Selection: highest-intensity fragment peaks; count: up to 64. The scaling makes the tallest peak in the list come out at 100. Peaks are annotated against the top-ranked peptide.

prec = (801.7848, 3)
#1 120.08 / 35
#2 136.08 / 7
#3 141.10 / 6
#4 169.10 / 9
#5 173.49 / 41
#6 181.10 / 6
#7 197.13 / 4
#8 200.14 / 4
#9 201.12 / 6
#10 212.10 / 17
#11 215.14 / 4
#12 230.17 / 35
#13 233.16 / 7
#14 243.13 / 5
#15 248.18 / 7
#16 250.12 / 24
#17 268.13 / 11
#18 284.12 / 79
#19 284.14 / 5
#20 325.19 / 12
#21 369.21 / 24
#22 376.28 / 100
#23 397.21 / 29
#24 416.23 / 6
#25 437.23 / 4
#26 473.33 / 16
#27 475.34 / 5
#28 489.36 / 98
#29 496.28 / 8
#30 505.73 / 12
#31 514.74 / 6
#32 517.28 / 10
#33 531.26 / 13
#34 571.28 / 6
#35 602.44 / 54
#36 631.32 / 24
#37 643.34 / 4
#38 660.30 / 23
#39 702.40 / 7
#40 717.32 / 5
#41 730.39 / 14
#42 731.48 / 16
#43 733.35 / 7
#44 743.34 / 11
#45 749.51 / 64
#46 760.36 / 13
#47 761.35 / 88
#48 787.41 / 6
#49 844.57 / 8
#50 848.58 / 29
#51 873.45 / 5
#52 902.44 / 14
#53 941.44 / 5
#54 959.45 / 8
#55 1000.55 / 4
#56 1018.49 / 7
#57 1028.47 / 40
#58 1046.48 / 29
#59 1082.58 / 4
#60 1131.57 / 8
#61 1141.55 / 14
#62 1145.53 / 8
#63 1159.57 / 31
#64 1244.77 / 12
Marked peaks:
y1 +K[TMT6plex]: 376.28
y2 +I: 489.36
y3 +I: 602.44
y4 +F: 749.51
y5 +V: 848.58
y9: 1244.77
b2 +[TMT6plex]-EG: 416.23
b3 +D: 531.26
b4 +E: 660.30
b5 +T: 761.35
b7 +PT: 959.45
b8 +S: 1046.48
b9 +I: 1159.57
b5-H2O: 743.34
b7-H2O: 941.44
b8-H2O: 1028.47
b9-H2O: 1141.55
a5: 733.35
a8: 1018.49
a9: 1131.57
internal PA-CO: 141.10
internal PA: 169.10
internal SI: 201.12
internal PAD: 284.12
internal SIPA: 369.21
internal IPAD: 397.21
internal PTSIP: 496.28
internal PADIVF: 643.34
imm F: 120.08
intact tag: 230.17
Peptide matches: {"[TMT6plex]-EGDETPTSIPADIVFIIK[TMT6plex]": 0.99}
Formula: C104[13C]8H181N21[15N]2O34 | Calculated monoisotopic mass: 2402.3350 Da | Matched intensity: 72% | Backbone bonds with an ion: 12 of 17 | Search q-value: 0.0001 | Precursor neutral mass: 2402.333 Da
Likely co-fragmented peptide: [TMT6plex]-DATNVGDEGGFAPNILENNEALELLK[TMT6plex], 4+, precursor 801.17. Ions: b3 517.28, b4 631.32, b5 730.39, y4 731.48, b6 787.41, y5 844.57, b7 902.44, b10 1145.53

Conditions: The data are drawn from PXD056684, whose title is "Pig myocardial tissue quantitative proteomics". Species sampled: Sus scrofa domesticus. Peptides were generated by digestion with trypsin. Fragmentation by HCD; spectra measured on Orbitrap Fusion.